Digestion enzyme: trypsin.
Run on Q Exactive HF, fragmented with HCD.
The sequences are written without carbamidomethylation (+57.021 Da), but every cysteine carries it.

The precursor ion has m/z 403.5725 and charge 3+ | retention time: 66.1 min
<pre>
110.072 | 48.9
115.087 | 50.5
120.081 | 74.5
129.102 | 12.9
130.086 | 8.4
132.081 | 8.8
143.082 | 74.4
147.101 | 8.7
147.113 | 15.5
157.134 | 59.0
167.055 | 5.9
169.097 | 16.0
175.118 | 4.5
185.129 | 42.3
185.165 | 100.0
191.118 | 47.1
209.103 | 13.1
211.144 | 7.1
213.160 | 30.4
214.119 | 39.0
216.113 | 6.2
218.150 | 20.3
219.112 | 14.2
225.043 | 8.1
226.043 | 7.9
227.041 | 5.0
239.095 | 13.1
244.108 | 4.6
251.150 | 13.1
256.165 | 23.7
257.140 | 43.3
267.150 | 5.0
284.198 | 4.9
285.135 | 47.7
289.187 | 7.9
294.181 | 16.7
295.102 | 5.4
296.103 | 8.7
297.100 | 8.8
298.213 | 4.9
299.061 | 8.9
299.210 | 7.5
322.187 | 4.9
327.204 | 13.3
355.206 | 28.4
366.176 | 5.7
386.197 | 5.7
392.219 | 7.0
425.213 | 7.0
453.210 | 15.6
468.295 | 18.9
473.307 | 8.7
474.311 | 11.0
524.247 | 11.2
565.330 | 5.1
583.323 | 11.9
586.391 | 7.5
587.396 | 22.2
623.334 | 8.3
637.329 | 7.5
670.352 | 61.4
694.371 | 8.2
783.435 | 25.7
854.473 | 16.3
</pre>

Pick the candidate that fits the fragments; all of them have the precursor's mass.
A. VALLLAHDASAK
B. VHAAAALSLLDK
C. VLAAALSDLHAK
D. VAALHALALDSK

C (VLAAALSDLHAK).

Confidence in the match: 0.99
Fragment assignments: immonium H (110.072) | y1-H2O (129.102) | y1-NH3 (130.086) | y1 (147.113) | a2 (185.165) | b2 (213.160) | internal AAA (214.119) | y2 (218.150) | internal LAA (256.165) | b3 (284.198) | internal LHA (322.187) | internal LAAA (327.204) | y3 (355.206) | internal DLH (366.176) | y7++ (392.219) | internal SDLH (453.210) | y4 (468.295) | y5 (583.323) | y6 (670.352) | y7 (783.435) | y8 (854.473)